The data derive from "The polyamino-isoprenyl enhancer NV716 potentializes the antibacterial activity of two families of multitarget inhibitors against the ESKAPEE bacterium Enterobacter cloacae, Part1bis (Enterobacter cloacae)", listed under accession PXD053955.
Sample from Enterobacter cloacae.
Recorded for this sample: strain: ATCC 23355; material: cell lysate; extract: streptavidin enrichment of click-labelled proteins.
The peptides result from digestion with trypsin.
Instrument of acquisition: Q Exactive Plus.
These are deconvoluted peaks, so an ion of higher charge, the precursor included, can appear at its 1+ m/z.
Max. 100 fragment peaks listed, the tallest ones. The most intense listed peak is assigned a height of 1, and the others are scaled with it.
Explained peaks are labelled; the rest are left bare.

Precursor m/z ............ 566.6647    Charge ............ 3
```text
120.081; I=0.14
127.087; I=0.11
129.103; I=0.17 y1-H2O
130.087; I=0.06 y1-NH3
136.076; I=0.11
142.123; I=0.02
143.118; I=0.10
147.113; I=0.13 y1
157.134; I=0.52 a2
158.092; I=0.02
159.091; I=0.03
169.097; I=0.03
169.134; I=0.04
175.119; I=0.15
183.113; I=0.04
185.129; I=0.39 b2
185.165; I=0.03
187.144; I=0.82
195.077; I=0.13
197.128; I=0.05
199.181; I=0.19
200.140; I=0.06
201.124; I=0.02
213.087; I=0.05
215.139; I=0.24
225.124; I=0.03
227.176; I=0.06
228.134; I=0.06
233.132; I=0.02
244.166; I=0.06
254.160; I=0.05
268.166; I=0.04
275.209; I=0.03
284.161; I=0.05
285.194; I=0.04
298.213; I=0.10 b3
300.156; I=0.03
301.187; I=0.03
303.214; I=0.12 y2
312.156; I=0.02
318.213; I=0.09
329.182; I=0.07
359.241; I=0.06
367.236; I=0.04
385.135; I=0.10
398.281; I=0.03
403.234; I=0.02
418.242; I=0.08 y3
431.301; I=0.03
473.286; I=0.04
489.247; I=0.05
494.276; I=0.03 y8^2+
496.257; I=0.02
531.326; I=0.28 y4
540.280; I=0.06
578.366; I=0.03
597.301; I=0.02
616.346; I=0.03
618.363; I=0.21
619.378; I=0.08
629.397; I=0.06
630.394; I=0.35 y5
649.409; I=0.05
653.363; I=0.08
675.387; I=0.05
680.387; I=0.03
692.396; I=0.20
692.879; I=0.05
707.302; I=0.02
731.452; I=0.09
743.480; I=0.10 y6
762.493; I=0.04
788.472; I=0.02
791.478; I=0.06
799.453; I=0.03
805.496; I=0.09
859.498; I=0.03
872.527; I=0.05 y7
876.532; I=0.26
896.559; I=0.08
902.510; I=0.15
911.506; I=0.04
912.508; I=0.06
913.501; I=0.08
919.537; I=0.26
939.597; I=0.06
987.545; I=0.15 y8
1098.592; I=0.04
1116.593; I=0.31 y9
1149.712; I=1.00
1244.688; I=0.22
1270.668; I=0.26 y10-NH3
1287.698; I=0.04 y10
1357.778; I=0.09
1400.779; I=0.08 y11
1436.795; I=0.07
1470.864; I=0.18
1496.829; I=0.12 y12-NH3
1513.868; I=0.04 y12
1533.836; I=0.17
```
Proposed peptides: {"ALLLK(carb)EDEIVIDRK": "85%"}
Chemical formula: C75H132N20O24 | Precursor mass error: -0.0 ppm | Bonds covered: 12 of 13